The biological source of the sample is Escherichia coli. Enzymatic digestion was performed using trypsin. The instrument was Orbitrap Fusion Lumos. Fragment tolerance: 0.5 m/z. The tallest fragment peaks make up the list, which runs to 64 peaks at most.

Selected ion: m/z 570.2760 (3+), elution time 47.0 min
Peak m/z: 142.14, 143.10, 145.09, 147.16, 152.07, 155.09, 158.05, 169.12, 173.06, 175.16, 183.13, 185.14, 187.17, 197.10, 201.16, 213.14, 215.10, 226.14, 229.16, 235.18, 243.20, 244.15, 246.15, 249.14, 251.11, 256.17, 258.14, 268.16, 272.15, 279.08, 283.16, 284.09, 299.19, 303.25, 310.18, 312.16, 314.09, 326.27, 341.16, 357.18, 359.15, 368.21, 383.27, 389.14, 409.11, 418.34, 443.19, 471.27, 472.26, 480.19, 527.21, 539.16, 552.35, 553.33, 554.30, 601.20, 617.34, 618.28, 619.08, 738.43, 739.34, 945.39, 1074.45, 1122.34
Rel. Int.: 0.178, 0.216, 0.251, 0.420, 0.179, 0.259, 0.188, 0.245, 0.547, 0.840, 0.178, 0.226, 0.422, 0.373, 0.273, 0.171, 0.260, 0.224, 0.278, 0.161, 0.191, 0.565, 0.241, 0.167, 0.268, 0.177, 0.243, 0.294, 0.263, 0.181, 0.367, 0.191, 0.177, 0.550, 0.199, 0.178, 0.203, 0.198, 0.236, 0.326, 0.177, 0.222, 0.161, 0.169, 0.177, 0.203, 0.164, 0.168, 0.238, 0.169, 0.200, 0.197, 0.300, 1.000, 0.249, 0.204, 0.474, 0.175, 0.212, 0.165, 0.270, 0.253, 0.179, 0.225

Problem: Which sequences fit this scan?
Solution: LTAADYEDNVAQDKR
Reliability: 0.99

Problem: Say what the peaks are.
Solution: y1 = 175.16, y2 = 303.25, y2^2 = 152.07, y3 = 418.34, y5 = 617.34, y8 = 945.39, b2 = 215.10, b4 = 357.18, b5 = 472.26, y1-NH3 = 158.05, b2-H2O = 197.10, b3-H2O = 268.16, a2 = 187.17, a3 = 258.14, y9^3 or y6^2 = 359.15, y9 or b10-H2O = 1074.45, y5 iso1 = 618.28

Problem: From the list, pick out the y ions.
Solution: y1, y2, y3, y5 and y8.